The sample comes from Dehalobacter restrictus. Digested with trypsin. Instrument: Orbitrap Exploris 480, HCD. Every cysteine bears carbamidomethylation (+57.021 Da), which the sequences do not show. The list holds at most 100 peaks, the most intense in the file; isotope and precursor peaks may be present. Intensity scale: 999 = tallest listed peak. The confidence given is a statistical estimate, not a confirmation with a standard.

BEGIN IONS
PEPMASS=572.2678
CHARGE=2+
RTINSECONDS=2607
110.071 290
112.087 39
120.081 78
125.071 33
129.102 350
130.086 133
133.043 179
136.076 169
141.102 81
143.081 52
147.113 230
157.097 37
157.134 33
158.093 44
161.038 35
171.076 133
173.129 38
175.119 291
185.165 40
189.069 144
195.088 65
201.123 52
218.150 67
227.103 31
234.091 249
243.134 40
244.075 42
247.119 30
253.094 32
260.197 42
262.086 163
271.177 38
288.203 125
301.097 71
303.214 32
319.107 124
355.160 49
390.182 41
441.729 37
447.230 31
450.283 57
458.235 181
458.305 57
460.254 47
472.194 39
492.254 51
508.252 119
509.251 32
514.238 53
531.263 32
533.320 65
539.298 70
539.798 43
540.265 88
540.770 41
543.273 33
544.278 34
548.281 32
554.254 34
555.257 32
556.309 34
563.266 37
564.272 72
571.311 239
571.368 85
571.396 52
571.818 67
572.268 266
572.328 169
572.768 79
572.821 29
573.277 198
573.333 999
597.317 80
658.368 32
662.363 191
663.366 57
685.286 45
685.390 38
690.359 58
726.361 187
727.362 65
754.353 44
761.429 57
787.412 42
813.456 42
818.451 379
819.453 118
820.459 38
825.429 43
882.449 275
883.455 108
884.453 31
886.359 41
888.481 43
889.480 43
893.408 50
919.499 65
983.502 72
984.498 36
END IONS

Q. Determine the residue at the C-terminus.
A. The residue is lysine (K).

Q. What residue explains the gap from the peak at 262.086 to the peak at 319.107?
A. The residue mass of glycine (G) is 57.021, which matches the gap of 57.021.

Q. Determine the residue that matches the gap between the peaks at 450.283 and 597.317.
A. The separation is 147.034, consistent with methionine (M) with oxidation at residue mass 147.035.

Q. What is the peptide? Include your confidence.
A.
1. CTGVEM(ox)FRK (very strong, 99%)

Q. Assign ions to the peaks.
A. 147.113 -> y1, 303.214 -> y2, 450.283 -> y3, 597.317 -> y4, 726.361 -> y5, 825.429 -> y6, 882.449 -> y7, 441.729 -> y7^2, 983.502 -> y8, 492.254 -> y8^2, 262.086 -> b2, 319.107 -> b3, 129.102 -> y1-18, 130.086 -> y1-17, 533.320 -> y4-64, 662.363 -> y5-64, 761.429 -> y6-64, 818.451 -> y7-64, 919.499 -> y8-64, 460.254 -> y8-64^2, 244.075 -> b2-18, 301.097 -> b3-18, 133.043 -> a1, 234.091 -> a2, 540.265 -> p-64^2, 563.266 -> p-18^2, 572.268 -> p^2, 112.087 -> immonium R-17, 120.081 -> immonium F, 540.770 -> p-64^2+i, 572.768 -> p^2+i, 663.366 -> y5-64+i, 727.362 -> y5+i, 819.453 -> y7-64+i, 820.459 -> y7-64+2i, 883.455 -> y7+i, 884.453 -> y7+2i, 984.498 -> y8+i

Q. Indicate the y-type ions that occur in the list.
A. y1, y2, y3, y4, y5, y6, y7 and y8.

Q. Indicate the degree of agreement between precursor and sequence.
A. Since the calculated m/z is 572.2679, the error works out to -0.2 ppm.

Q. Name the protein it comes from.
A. Elongation factor Tu (tuf, A0A857DGL7), residues 262 to 270.